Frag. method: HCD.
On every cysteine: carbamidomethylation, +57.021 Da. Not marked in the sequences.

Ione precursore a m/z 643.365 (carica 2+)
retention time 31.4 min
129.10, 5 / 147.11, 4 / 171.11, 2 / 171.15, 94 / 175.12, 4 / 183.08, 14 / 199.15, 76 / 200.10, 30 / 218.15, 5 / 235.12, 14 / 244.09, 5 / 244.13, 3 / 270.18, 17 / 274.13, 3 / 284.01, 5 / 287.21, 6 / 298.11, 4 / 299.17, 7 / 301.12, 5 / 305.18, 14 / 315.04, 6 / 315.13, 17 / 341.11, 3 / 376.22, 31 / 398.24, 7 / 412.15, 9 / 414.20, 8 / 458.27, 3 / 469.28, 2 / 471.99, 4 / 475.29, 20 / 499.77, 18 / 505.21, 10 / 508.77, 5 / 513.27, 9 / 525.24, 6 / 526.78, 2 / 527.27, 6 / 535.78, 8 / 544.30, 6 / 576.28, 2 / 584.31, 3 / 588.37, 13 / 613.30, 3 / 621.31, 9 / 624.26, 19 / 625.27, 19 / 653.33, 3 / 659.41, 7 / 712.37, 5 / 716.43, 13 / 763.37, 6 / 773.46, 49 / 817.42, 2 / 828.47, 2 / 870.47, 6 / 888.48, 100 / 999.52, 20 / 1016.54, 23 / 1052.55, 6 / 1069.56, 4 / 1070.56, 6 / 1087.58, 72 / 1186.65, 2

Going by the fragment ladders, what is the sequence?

The precursor appears at m/z 643.365 with charge 2+; its neutral mass is 1284.715 Da.

We read the y series from the C-terminus, starting from water plus a proton (19.018):
y1 147.11: +128.09 = K
y2 218.15: +71.04 = A
y3 305.18: +87.03 = S
y4 376.22: +71.04 = A
y5 475.29: +99.07 = V
y6 588.37: +113.08 = L/I
y7 659.41: +71.04 = A
y8 716.43: +57.02 = G
y9 773.46: +57.03 = G
y10 888.48: +115.02 = D
y11 1016.54: +128.06 = Q
y12 1087.58: +71.04 = A
y13 1186.65: +99.07 = V
What is left from the last y ion to MH+: 99.07 = V

Here is the b series, read from the N-terminus and starting from a proton (1.007):
b2 199.15: +198.14 = tentatively V + V
b3 270.18: +71.03 = A
b4 398.24: +128.06 = Q
b5 513.27: +115.03 = D

The peptide assignment is VVAQDGGALVASAK, for which the calculated mass is 1284.704 Da. The mass differences alone cannot distinguish L from I.

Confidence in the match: very strong
Identified fragments: 888.48 y_10+; 171.15 a_2+; 199.15 b_2+; 1087.58 y_12+; 773.46 y_9+; 376.22 y_4+; 200.10 internal AQ; 1016.54 y_11+; 999.52 y_11-NH3+; 475.29 y_5+; 499.77 y_11-H2O++; 270.18 b_3+; 315.13 internal AQD; 305.18 y_3+; 588.37 y_6+; 716.43 y_8+; 513.27 b_5+; 535.78 y_12-NH3++; 414.20 internal VAQD; 299.17 internal VAQ; 659.41 y_7+; 398.24 b_4+; 1070.56 y_12-NH3+; 870.47 y_10-H2O+; 544.30 y_12++; 508.77 y_11++; 244.09 internal QD; 218.15 y_2+; 301.12 internal QDG; 129.10 y_1-H2O+; 147.11 y_1+; 1069.56 y_12-H2O+; 1186.65 y_13+; 171.11 internal VA